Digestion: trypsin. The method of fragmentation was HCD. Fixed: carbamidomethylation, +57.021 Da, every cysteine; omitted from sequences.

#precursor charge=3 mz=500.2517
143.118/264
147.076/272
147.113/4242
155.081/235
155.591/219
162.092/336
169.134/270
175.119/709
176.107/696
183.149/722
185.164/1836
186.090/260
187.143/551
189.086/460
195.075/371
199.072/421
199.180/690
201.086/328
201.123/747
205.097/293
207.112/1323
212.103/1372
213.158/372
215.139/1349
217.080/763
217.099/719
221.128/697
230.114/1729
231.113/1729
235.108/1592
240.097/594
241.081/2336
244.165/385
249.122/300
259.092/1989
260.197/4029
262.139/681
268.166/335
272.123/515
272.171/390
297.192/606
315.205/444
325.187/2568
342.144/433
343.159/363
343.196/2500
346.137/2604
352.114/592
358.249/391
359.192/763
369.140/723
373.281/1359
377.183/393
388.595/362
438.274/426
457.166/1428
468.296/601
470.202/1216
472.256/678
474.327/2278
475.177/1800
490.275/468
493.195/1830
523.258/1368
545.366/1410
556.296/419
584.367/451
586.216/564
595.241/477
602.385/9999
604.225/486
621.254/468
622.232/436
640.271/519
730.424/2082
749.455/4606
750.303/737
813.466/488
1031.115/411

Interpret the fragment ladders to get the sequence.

The neutral mass of the precursor (m/z 500.2517, 3+) is 1497.733 Da.

Beginning at water plus a proton (19.018), read the y ions from the C-terminus:
y1 147.113: +128.095 = K
y2 260.197: +113.084 = L/I
y3 373.281: +113.084 = L/I
y4 474.327: +101.046 = T
y5 545.366: +71.039 = A
y6 602.385: +57.019 = G
y7 749.455: +147.070 = F
Interval from the last y ion to the full peptide (MH+): 749.29 = a gap (residues unknown)

b-ion ladder, read starting at the N-terminus, from a single proton (1.007):
b2 235.108: +234.101 = maybe A + Y, or F + S, or H + P; order not shown
b4 493.195: +258.087 = tentatively E + E
b5 622.232: +129.037 = E
b6 750.303: +128.071 = Q

Putting the steps together: [gap 234.101][gap 258.087]EQFGATLLK. This is not a full sequence. I and L are not distinguished.

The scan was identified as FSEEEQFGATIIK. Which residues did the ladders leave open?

234.101 Da is FS, whose residues add up to 234.100.
258.087 Da is EE, whose residues add up to 258.085.
Peptide mass: 1497.735 Da (calculated).

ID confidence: almost certain, 99%
Ion assignments: 147.113 is y1 | 187.143 is y3++ | 189.086 is int. SE-CO | 199.072 is int. SE-H2O | 205.097 is int. FG | 207.112 is a2 | 212.103 is int. GAT-H2O | 215.139 is int. TI | 217.080 is int. SE | 217.099 is b2-H2O | 230.114 is int. GAT | 235.108 is b2 | 241.081 is int. EE-H2O | 259.092 is int. EE | 260.197 is y2 | 343.196 is int. GATI | 346.137 is b3-H2O | 373.281 is y3 | 377.183 is int. FGAT | 474.327 is y4 | 475.177 is b4-H2O | 493.195 is b4 | 545.366 is y5 | 602.385 is y6 | 604.225 is b5-H2O | 622.232 is b5 | 749.455 is y7 | 750.303 is b6